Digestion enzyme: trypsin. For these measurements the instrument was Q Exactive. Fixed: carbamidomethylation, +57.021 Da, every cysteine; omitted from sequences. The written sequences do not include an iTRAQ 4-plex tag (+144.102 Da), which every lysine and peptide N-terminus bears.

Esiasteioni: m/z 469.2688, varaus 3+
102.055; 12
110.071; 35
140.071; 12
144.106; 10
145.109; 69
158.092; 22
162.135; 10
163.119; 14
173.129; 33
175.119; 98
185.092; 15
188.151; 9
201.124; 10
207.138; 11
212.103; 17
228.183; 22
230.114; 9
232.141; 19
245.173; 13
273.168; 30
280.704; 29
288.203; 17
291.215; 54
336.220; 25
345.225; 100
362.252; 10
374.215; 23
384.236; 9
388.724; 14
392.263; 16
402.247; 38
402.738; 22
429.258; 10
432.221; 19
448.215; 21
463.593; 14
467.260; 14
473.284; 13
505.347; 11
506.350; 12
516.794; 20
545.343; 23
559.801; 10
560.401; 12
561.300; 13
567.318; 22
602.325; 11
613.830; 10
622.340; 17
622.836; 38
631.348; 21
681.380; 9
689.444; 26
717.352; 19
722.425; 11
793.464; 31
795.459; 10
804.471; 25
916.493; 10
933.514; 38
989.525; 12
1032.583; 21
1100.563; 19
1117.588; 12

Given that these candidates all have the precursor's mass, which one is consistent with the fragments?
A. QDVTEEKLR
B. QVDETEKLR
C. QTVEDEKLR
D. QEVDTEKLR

Answer C: QTVEDEKLR. b and y ions matched in the spectrum: 10 for A, 10 for B, 19 for C and 10 for D.

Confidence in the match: 0.99
Assignments: 175.12 [y1+ +R], 288.20 [y2+ +L], 560.40 [y3+ +K], 280.70 [y3++], 689.44 [y4+ +E], 345.23 [y4++], 804.47 [y5+ +D], 402.74 [y5++], 933.51 [y6+ +E], 467.26 [y6++], 1032.58 [y7+ +V], 516.79 [y7++], 567.32 [y8++ +T], 273.17 [b1+ +Q], 374.22 [b2+ +T], 473.28 [b3+ +V], 602.33 [b4+ +E], 717.35 [b5+ +D], 559.80 [b7++ +EK], 158.09 [y1-NH3+], 336.22 [y4-H2O++], 916.49 [y6-NH3+], 245.17 [a1+], 463.59 [p-NH3+++], 173.13 [internal TV-CO], 201.12 [internal TV], 384.24 [internal EK-H2O], 402.25 [internal EK], 102.06 [imm. E], 145.11 [intact tag]